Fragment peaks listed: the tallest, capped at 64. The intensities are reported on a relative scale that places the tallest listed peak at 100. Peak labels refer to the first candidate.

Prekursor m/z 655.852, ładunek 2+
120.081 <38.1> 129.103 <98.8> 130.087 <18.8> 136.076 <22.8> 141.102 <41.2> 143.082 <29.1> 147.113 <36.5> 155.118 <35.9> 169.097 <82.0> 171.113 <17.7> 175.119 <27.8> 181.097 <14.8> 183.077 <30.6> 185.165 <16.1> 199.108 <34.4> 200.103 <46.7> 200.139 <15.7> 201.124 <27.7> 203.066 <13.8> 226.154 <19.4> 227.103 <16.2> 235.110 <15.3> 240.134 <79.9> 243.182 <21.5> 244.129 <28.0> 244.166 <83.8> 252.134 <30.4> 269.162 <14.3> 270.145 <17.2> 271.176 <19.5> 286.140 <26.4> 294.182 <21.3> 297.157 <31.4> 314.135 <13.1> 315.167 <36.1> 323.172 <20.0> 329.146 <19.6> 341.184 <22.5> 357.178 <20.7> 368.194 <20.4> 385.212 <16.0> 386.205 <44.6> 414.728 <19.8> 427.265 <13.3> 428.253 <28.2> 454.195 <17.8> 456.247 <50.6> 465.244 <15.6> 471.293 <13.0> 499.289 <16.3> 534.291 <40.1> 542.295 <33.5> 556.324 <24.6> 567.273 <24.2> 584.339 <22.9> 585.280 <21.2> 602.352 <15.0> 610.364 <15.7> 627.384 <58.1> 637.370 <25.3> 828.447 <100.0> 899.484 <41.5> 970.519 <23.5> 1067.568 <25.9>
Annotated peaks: 828.447: y(8); 129.103: y(1)-H2O; 244.166: y(2); 240.134: int(PAA); 899.484: y(9); 534.291: y(11)(2+); 147.113: y(1); 252.134: int(ATP-H2O); 143.082: b(2); 244.129: b(3); 1067.568: y(11); 970.519: y(10); 584.339: y(6)-H2O; 341.184: b(4); 323.172: b(4)-H2O; 414.728: y(8)(2+); 226.154: y(2)-H2O; 130.087: y(1)-NH3; 270.145: int(ATP); 465.244: b(6)-H2O; 602.352: y(6); 314.135: int(PES)
ID: AATPAAPESGTIPK - 99%
Mods: none
Chemical formula: C57H95N15O20
Theoretical neutral mass: 1309.6878 Da
Share of listed intensity explained: 41%
Bond coverage: 8 of 13
Protein match: Alkyldihydroxyacetonephosphate synthase, peroxisomal (Agps, Q8C0I1)
Location: 59-72
Taxon: Mus musculus
Residues the ladder does not order: P7-E8, S9-I12

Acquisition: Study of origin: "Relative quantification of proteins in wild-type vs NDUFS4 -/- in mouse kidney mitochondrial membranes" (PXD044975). Biological source: Mus musculus. Sample details: material: kidney mitochondrial membranes; genotype: wild type; health: healthy; time: age 4-5 weeks. Proteolytic enzyme: trypsin. Acquisition details: instrument Q Exactive HF, fragmentation HCD.